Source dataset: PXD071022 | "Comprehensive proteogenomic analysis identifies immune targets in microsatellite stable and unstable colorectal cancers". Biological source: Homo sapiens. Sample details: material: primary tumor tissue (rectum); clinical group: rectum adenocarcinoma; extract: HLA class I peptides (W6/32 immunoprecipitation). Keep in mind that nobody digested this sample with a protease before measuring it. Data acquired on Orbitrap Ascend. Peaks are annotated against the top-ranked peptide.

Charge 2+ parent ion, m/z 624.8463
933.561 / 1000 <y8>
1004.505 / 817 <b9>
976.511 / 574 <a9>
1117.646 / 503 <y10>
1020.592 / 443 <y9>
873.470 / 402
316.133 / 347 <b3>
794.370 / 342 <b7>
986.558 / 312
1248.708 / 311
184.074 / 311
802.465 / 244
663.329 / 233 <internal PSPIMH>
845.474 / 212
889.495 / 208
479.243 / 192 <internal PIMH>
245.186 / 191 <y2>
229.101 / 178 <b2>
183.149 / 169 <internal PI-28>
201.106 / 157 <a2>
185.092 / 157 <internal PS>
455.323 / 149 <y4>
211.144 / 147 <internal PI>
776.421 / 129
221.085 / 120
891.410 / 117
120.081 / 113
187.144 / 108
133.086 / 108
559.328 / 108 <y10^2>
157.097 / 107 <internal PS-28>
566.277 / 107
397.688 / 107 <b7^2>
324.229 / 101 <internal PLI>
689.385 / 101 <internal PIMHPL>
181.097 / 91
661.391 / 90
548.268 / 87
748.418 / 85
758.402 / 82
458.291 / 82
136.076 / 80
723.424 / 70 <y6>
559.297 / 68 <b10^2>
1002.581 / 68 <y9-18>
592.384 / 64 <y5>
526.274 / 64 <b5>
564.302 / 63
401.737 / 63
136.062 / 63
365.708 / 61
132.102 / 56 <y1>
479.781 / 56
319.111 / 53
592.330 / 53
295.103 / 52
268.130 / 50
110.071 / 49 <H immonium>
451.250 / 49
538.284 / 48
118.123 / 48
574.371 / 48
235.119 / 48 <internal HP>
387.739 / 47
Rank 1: MPSPIMHPLIL (confidence 0.99)
Modifications: none; Elemental formula: C58H97N13O13S2; Calculated monoisotopic mass: 1247.6770 Da; Matched intensity: 61%; Bonds covered: 8 of 10; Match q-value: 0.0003; Protein: Transcription factor ETV6 (ETV6, P41212); Residues: 269-279; Organism: Homo sapiens